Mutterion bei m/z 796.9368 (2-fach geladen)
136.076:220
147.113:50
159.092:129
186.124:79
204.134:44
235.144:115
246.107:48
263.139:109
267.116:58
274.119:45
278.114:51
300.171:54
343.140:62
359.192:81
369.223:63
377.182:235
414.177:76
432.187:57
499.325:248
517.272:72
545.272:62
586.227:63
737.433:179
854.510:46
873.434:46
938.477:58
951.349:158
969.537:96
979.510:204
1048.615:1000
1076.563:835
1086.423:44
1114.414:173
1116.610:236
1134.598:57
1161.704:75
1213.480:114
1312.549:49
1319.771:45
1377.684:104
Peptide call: WSSALPTLPVTAPPR (85%)
Modifications: none | Error: -8.3 ppm | Backbone bonds with an ion: 5 of 14 | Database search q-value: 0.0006 | Cleavage: one end was not made by the enzyme
Matched peaks:
369.223	y3
737.433	y7
1048.615	y10
1161.704	y11
1319.771	y13
274.119	b2
432.187	b4
545.272	b5
343.140	b3-H2O
414.177	b4-H2O
246.107	int(SSA)
359.192	int(SSAL)
159.092	imm. W

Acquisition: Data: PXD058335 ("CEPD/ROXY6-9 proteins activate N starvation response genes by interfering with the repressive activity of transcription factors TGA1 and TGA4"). The sample derives from Arabidopsis thaliana. Sample details: strain: Col-0; material: root; treatment: biotin 150 µM, 1 h; extract: streptavidin pull-down of biotinylated proteins. The protease used was trypsin. Instrument = Q Exactive HF. Processing: isotope clusters collapsed and converted to charge 1; other peaks left as measured.